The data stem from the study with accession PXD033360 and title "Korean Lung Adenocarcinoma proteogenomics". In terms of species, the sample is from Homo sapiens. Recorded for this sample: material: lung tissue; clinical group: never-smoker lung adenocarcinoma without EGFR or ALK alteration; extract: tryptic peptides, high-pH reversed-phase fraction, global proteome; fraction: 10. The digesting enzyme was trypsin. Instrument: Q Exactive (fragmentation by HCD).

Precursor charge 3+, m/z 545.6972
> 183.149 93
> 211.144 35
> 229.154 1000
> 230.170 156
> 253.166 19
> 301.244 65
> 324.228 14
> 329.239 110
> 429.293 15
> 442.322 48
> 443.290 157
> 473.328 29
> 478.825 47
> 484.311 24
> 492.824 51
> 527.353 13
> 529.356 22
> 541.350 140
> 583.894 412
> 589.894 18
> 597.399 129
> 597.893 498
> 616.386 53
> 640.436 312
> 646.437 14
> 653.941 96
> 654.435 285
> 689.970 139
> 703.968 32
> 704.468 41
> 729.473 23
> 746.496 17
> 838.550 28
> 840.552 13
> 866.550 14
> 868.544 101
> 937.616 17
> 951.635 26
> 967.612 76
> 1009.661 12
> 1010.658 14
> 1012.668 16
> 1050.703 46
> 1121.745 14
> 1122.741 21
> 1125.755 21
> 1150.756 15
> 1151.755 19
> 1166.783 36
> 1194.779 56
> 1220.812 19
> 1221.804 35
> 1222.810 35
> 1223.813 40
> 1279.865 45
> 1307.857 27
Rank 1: (tmt)-VLSSIRVPIIVPI - 0.99
Mods: a TMT 6/10/11-plex tag on the N-terminus; Chemical formula: C75[13C]4H140N17[15N]O18; Calculated mass: 1634.0698 Da; Intensity explained: 64%; Bonds covered: 11 of 12; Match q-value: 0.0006; Precursor neutral mass: 1634.070 Da; Specificity: one end was not made by the enzyme
Fragment annotation: y2-H2O at 211.144 | y2 at 229.154 | tag ion at 230.170 | a1 at 301.244 | internal PII at 324.228 | b1 at 329.239 | b2 at 442.322 | b6++ at 443.290 | b7-NH3++ at 484.311 | b7++ at 492.824 | b3 at 529.356 | b8++ at 541.350 | b9++ at 597.893 | b4 at 616.386 | b10++ at 654.435 | b11++ at 703.968 | b11++ isotope at 704.468 | b5 at 729.473 | b6-NH3 at 868.544 | b7-NH3 at 967.612 | a9 at 1166.783 | b9 at 1194.779 | a10 at 1279.865 | b10 at 1307.857